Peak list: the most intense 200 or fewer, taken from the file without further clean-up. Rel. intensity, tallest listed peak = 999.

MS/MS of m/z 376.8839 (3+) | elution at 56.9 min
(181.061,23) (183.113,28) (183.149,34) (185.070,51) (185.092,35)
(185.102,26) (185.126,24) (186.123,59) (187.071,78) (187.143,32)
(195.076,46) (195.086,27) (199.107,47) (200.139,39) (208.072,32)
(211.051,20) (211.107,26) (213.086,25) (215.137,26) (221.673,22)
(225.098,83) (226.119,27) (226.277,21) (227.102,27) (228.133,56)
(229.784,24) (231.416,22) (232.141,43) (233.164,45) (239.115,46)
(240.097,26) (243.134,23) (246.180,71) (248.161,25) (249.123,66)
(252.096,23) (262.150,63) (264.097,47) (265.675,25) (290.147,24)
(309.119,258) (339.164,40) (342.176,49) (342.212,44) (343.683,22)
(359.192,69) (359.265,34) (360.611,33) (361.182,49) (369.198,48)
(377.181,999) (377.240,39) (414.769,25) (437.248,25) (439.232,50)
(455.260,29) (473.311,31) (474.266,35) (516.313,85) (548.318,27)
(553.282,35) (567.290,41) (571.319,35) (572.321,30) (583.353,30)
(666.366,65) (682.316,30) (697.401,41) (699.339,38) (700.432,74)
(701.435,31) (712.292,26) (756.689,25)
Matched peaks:
246.18 → y2 +VK
359.27 → y3 +L
473.31 → y4 +N
700.43 → y6 +VQ
414.77 → y7²⁺ +K
187.07 → b2 +AD
342.21 → y6-NH3²⁺
701.44 → y6 isotope
Candidate: ADGGKVQNLVK
Match confidence: good, 90%
Mods: none
Elemental formula: C48H85N15O16
Bond coverage: 6 of 10
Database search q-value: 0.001
Species: Chlorobaculum tepidum
Precursor neutral mass: 1127.630 Da
Residues the ladder does not order: A1-D2, V6-Q7, V10-K11

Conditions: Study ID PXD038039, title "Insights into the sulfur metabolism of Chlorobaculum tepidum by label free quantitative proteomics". Sample species: Chlorobaculum tepidum TLS. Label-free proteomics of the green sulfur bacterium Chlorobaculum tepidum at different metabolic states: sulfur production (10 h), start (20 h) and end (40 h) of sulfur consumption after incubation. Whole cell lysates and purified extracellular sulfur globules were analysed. Recorded for this sample: material: whole cell lysate; time: 40 hours post incubation. Peptides were generated by digestion with trypsin. Fragmentation method: HCD.